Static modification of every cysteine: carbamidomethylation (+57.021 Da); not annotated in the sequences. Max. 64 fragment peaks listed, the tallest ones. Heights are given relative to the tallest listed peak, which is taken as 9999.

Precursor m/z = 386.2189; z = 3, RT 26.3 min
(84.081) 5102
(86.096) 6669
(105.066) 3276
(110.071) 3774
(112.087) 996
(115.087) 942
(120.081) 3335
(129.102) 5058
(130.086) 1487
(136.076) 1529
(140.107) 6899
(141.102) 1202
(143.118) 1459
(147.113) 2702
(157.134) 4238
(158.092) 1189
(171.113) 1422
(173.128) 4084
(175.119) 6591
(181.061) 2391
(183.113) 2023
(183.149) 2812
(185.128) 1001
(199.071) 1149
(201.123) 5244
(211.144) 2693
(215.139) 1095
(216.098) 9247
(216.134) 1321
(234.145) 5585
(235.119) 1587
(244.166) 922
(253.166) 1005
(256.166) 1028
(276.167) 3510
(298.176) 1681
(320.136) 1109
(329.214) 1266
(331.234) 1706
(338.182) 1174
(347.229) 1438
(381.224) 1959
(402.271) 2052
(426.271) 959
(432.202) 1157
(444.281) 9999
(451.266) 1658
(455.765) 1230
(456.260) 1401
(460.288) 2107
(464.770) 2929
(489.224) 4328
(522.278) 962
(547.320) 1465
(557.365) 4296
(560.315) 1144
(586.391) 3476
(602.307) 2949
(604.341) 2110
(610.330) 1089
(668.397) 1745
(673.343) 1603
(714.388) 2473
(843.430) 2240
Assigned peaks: 175.119 [y(1) +R], 276.167 [y(2) +T], 460.288 [y(3) +K[Propionyl]], 547.320 [y(4) +S], 604.341 [y(5) +G], 464.770 [y(8)^2 +RPA], 610.330 [b(6)], 158.092 [y(1)-17], 455.765 [y(8)-18^2], 456.260 [y(8)-17^2], 201.123 [a(2)], 216.098 [AGS internal], 86.096 [imm L/I], 112.087 [imm R-17]
Best hit: DLRPAGSK[Propionyl]TR - 90%
Modifications: propionylation on K8
Formula: C48H85N17O16
Theoretical neutral mass: 1155.6360 Da
Mass error: -1.0 ppm
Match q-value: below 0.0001
Protein's organism: Homo sapiens
Order not shown by the fragments: D1-L2, R3-A5

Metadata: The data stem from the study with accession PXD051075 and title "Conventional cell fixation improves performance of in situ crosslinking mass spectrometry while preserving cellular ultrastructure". Species in the dataset: Escherichia coli and Homo sapiens. The digestion used trypsin. Instrument and fragmentation method: Orbitrap Eclipse, HCD.